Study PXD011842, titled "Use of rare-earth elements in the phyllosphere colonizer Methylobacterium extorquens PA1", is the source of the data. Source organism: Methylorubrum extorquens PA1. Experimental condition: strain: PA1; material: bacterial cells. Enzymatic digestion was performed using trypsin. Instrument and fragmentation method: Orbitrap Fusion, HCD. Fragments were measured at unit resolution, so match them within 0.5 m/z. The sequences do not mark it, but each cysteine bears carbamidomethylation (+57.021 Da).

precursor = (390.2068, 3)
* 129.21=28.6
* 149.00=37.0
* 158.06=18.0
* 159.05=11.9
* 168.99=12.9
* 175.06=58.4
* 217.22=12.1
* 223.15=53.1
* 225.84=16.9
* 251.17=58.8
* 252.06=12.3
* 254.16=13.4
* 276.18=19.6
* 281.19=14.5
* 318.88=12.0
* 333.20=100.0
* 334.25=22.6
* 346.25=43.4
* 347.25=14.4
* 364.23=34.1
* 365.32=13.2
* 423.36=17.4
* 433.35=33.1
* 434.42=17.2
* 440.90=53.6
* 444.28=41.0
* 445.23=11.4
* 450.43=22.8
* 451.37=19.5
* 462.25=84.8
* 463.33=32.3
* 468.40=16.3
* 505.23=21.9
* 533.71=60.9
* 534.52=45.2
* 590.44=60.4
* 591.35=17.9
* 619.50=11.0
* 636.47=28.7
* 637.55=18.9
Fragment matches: 175.06: y1 +R, 276.18: y2 +T, 333.20: y3 +G, 462.25: y4 +E, 590.44: y6 +GA, 251.17: b2 +HI, 364.23: b3 +L, 636.47: b6 +SQG, 318.88: b6++, 281.19: b5-H2O++, 223.15: a2, 463.33: y4 isotope, 591.35: y6 isotope
First choice: HILSQGAEGTR
Estimated confidence: very high
PTMs: none
Measured neutral mass: 1167.599 Da
Order taken from the database: H1-I2, S4-Q5